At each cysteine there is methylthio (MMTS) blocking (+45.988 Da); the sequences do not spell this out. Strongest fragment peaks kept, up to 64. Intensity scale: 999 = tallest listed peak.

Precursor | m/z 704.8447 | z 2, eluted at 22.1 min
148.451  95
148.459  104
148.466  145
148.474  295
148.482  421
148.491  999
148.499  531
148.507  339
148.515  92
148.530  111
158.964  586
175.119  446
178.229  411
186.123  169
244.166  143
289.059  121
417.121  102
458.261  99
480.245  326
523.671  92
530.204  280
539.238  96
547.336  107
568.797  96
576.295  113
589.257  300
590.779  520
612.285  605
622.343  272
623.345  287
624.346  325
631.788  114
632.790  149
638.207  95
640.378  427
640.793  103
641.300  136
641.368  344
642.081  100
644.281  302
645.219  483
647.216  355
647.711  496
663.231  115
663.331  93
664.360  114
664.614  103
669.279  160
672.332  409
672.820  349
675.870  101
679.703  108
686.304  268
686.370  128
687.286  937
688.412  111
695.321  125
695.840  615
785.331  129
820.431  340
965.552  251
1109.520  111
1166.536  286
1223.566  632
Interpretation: GKGGSSDGTDRFPK 0.99
Modified residues: none
Theoretical neutral mass: 1407.6743 Da
Protein: Transcriptional regulator ATRX (Atrx, Q61687)
Protein positions: 936-949
Species: Mus musculus
Observed mass: 1407.675 Da
Stretches of unproven order: G1-K2, S5-D7, G8-D10, R11-F12
Explained peaks: b2 186.12; y2 244.17; y4 547.34; b7 589.26; y12^2 612.29; b13^2 631.79; precursor-H2O^2 695.84; y7 820.43; y10 1109.52; y11 1166.54; y12 1223.57

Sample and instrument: The sample was prepared from Mus musculus. Sample conditions: strain: TSGFP trophoblast stem cell line; material: trophoblast stem cells; genotype: Tbl1x-3xFlag overexpression; treatment: PD0325901; dose: 3 µM; extract: anti-FLAG co-immunoprecipitation of nuclear extract, on-bead digest; method: Orbitrap Fusion Lumos. Proteins were digested with trypsin. Fragmentation was carried out by HCD.